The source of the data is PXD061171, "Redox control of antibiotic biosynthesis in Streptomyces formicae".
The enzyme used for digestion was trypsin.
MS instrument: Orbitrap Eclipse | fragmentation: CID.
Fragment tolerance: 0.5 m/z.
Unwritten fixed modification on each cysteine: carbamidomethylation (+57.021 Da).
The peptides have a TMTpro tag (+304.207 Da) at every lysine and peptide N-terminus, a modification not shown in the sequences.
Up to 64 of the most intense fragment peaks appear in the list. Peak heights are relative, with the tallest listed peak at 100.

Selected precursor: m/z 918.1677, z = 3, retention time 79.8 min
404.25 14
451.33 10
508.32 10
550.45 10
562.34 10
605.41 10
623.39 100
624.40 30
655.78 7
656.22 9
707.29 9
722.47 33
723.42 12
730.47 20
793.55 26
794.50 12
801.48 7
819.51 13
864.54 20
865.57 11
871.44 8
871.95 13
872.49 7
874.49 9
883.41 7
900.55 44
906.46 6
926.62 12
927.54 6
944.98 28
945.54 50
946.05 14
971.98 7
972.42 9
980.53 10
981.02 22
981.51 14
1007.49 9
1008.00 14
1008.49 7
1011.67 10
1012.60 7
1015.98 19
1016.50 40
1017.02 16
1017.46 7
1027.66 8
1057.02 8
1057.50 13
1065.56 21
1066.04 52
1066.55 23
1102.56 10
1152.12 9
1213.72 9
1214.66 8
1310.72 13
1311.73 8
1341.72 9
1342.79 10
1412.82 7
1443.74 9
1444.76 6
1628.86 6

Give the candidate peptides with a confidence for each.
VGTPAPVTWQATNNFAAVDGK (99%)

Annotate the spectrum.
623.39: y3+ | 1066.04: b18++ | 1016.50: b17++ | 722.47: y4+ | 624.40: y3+ isotope | 944.98: b15++ | 793.55: y5+ | 730.47: b5+ | 864.54: y6+ | 404.25: b1+ | 871.95: b14++ | 926.62: b7+ | 723.42: y4+ isotope | 794.50: y5+ isotope | 865.57: y6+ isotope | 980.53: b16++ | 605.41: y3-H2O+ | 451.33: y1+ | 1011.67: y7+ | 562.34: b3+ | 508.32: y2+ | 707.29: b11++ | 1341.72: b10+ | 1213.72: b9+ | 1214.66: b9+ isotope | 1027.66: b8+ | 1412.82: b11+ | 927.54: b7+ isotope

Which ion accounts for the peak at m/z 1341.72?
Peak m/z 1341.72 -> b10+: the first 10 residues (VGTPAPVTWQ), charge 1+.